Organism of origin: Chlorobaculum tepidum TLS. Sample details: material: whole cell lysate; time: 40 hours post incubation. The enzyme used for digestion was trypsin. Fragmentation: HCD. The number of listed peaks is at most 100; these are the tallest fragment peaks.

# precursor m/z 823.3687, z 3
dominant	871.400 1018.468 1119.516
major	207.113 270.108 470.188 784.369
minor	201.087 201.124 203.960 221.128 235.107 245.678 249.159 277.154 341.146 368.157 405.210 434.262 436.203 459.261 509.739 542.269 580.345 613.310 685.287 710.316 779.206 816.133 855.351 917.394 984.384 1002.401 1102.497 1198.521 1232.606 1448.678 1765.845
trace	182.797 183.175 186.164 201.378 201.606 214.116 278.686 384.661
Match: FSPGDAESQTSELTFSGNAHTER (prob. 0.90)
Molecular formula: C103H154N30O41 | Precursor error: -1.8 ppm | Explained intensity: 66% | Bond coverage: 10 of 22 | Protein: SbsA Ig-like domain-containing protein (CT2013, Q8KAY5) | Residues: 321-343 | Protein's organism: Chlorobaculum tepidum
Ion assignments: 871.400 -> y8 | 1119.516 -> y10 | 1018.468 -> y9 | 784.369 -> y7 | 270.108 -> internal PGD | 470.188 -> internal PGDAE | 207.113 -> a2 | 542.269 -> y4 | 1232.606 -> y11 | 436.203 -> y8++ | 1448.678 -> y13 | 405.210 -> y3 | 1102.497 -> y10-NH3 | 613.310 -> y5 | 341.146 -> internal PGDA | 509.739 -> y9++ | 710.316 -> y6-NH3 | 201.087 -> internal AE | 368.157 -> internal HTE | 235.107 -> b2